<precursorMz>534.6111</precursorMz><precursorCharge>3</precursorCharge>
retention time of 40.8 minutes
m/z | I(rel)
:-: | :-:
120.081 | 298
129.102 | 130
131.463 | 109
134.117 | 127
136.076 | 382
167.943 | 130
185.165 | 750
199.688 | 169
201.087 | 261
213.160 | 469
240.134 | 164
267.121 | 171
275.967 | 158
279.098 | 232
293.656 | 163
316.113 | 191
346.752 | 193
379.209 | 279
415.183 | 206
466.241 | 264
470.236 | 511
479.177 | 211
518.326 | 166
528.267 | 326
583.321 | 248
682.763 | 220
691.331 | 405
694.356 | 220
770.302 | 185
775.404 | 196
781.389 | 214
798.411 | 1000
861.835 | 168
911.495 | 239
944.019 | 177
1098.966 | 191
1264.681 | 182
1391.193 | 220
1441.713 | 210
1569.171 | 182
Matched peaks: y4 470.24 | y5 583.32 | y7 798.41 | y8 911.50 | b2 213.16 | b6 691.33 | y6-NH3 694.36 | y7-NH3 781.39 | a2 185.17 | internal-AE 201.09 | internal-YD 279.10 | internal-DAE 316.11 | internal-QIH 379.21 | internal-SQIH 466.24 | internal-YDAE 479.18 | immonium Y 136.08
Likeliest peptide: VLYDAEISQIHQSV (prob. 0.90)
Modifications: none; Calculated monoisotopic mass: 1600.8097 Da; Precursor error: +1.1 ppm; Matched intensity: 57%; Cleavages seen: 5 of 13; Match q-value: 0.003; Cleavage: one end was not made by the enzyme; Residues whose order the peaks leave open: V1-L2, Y3-E6, S8-Q9, H11-V14

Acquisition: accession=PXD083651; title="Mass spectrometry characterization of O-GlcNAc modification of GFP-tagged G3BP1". Organisms in this study: Homo sapiens and Rattus norvegicus. Adenoviral EGFP-G3BP1 in H9c2 cells, GFP-Trap immunoprecipitation, SDS-PAGE, excised ~79 kDa doublet (bands a-b), in-gel trypsin digestion, C18 desalting; nanoLC on Orbitrap Fusion Lumos, data-dependent HCD-triggered EThcD (HexNAc oxonium ion triggered). Digestion: trypsin. Acquired on Orbitrap Fusion Lumos with HCD.